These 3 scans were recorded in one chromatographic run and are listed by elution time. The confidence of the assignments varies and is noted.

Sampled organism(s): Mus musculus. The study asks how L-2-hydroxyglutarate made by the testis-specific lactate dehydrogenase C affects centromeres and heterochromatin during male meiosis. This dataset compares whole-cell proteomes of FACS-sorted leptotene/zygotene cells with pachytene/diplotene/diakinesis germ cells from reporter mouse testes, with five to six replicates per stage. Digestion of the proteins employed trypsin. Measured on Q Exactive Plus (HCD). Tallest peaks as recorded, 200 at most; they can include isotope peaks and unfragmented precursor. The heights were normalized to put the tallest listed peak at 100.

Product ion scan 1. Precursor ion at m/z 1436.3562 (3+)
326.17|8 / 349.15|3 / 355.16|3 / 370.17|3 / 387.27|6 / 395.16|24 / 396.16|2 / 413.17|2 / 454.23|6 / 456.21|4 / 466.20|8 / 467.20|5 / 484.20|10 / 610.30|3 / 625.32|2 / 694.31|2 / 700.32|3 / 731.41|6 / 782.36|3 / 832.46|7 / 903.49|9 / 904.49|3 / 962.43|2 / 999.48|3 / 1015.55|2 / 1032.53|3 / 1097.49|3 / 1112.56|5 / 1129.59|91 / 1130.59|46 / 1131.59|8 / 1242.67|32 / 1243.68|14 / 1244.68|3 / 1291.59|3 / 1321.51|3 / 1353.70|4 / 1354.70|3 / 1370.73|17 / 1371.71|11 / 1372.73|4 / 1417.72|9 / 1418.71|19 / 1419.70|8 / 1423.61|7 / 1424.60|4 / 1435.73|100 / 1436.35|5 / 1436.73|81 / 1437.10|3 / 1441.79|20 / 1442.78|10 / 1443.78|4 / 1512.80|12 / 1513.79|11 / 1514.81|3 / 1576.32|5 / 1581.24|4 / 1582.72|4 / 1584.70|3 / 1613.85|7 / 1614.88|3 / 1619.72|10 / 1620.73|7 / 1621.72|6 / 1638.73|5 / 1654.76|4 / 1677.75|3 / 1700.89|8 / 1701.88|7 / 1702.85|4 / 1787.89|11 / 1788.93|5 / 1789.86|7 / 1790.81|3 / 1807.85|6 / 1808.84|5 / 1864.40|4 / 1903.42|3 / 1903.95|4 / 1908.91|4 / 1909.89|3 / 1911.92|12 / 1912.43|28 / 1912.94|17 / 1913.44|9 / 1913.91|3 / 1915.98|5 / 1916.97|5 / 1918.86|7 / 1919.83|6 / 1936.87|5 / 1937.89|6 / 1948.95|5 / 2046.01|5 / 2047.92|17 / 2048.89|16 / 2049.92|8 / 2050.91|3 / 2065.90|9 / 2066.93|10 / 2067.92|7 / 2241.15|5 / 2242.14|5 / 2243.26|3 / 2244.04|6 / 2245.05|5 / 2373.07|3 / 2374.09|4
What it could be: no peptide assigned

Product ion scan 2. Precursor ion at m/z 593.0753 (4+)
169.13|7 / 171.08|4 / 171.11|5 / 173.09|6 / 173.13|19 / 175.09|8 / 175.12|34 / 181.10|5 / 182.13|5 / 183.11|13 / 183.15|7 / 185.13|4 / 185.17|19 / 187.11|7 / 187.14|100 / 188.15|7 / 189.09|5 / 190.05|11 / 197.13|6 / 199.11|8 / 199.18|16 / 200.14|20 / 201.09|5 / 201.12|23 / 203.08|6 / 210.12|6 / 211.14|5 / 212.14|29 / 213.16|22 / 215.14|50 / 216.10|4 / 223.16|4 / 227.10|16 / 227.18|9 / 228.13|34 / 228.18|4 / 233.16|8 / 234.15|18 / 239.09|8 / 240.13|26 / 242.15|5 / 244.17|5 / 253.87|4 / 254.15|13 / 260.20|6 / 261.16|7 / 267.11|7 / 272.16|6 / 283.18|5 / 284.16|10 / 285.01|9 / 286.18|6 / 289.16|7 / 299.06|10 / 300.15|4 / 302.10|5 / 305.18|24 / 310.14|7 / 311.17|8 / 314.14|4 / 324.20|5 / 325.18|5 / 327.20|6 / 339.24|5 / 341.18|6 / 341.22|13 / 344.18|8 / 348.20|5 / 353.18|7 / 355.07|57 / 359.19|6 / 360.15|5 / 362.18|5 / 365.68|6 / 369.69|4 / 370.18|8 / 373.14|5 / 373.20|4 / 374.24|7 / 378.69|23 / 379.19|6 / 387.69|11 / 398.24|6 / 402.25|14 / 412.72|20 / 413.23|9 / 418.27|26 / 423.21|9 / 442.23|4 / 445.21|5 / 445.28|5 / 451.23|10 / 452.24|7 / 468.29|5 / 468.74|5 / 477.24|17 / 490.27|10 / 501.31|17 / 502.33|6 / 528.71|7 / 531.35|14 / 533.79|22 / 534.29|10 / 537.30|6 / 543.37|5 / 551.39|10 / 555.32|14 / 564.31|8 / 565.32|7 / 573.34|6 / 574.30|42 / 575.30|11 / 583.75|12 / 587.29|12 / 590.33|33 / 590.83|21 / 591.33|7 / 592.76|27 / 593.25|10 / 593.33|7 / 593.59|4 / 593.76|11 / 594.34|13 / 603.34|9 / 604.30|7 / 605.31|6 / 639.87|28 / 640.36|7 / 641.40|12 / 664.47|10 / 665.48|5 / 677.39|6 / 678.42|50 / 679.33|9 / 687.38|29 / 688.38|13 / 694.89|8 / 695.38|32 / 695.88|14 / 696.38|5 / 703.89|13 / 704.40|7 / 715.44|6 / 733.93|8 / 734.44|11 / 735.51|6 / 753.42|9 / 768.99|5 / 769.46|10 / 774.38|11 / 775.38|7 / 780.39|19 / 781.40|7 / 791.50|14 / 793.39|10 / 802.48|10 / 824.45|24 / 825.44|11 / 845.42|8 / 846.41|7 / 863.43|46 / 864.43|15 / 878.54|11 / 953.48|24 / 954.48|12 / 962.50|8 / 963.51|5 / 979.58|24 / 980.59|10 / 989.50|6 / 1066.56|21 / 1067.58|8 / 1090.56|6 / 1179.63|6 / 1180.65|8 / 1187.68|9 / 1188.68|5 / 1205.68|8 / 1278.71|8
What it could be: unassigned
Several fragments fit a peptide of similar m/z: TLASLSPETSLFIIASK (3+), giving 215.14 [b(2)], 234.15 [y(2)], 286.18 [b(3)], 305.18 [y(3)], 418.27 [y(4)], 531.35 [y(5)], 678.42 [y(6)], 791.50 [y(7)], 878.54 [y(8)], 979.58 [y(9)], 1205.68 [y(11)]

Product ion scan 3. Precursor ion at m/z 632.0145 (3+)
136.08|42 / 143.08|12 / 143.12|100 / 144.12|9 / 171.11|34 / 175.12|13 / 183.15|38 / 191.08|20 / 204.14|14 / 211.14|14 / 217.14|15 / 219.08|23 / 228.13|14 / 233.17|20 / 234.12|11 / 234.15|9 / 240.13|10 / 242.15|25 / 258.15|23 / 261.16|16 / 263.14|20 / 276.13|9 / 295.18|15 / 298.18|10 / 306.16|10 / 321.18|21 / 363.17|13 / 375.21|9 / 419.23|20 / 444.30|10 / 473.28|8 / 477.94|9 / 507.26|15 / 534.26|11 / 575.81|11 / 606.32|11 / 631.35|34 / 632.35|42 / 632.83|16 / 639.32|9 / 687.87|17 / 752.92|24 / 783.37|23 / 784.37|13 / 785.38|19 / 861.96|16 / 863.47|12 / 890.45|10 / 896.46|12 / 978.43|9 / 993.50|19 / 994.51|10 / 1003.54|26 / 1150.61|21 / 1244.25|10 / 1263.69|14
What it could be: unidentified